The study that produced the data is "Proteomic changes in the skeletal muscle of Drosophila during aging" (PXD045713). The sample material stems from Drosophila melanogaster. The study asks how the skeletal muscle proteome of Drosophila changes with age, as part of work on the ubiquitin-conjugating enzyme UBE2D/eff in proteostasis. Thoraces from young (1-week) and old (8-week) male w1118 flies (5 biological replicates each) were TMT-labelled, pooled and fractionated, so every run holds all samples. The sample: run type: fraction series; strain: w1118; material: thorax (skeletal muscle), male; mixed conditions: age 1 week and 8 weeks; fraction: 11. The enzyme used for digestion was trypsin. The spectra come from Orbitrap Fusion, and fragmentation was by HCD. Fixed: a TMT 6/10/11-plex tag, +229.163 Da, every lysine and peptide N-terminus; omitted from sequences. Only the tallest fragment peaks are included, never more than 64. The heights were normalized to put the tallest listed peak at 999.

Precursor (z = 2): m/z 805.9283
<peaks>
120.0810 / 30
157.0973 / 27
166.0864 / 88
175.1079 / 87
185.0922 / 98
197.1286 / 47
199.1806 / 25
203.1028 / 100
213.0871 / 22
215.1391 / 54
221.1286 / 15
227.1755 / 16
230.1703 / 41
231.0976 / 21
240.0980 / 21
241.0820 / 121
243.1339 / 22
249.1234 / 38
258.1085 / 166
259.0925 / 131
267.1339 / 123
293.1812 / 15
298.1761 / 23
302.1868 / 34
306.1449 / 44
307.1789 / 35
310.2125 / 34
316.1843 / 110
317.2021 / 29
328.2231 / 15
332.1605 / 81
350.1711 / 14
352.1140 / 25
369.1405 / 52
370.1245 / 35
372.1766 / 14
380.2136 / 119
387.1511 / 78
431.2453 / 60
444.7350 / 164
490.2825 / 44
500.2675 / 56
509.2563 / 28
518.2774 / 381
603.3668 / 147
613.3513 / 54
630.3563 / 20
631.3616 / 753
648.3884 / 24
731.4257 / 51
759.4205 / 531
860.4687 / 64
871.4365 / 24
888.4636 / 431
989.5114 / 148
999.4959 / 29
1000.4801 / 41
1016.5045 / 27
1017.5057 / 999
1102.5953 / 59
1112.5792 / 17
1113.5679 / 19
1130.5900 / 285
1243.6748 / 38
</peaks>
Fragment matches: 1017.51 b(7), 631.36 b(4), 759.42 b(5), 888.46 b(6), 518.28 b(3), 1130.59 b(8), 258.11 internal-QE, 989.51 a(7), 603.37 a(4), 259.09 internal-EE, 267.13 y(2), 241.08 internal-EE-H2O, 316.18 internal-LTT, 203.10 internal-TT, 185.09 internal-TT-H2O, 166.09 y(1), 175.11 internal-TT-CO, 387.15 internal-QEE, 860.47 a(6), 431.25 b(2), 1102.60 a(8), 500.27 b(3)-H2O, 215.14 internal-LT, 613.35 b(4)-H2O, 369.14 internal-QEE-H2O, 731.43 a(5), 197.13 internal-LT-H2O, 490.28 a(3), 230.17 whole tag, 1000.48 b(7)-NH3, 1243.67 b(9), 249.12 y(2)-H2O, 310.21 internal-LLT-H2O, 120.08 imm. F, 999.50 b(7)-H2O, 317.20 b(1), 199.18 internal-LL-CO, 871.44 b(6)-NH3, 298.18 internal-LTT-H2O, 243.13 internal-EL, 240.10 internal-QE-H2O, 231.10 internal-EE-CO, 1113.57 b(8)-NH3, 1112.58 b(8)-H2O, 227.18 internal-LL, 328.22 internal-LLT, 372.18 internal-EEL, 350.17 y(3)-H2O
Ranked matches:
* SNSIQEELLTTF: 99%
PTMs: only the fixed ones; Elemental formula: C68[13C]4H116N15[15N]O25; Calculated monoisotopic mass: 1609.8402 Da; Precursor mass error: +1.1 ppm; Bond coverage: 11 of 11; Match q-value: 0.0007; Protein match: Protein Obscurin (Obsc, A8DYP0); Location: 4207-4218; Precursor neutral mass: 1609.842 Da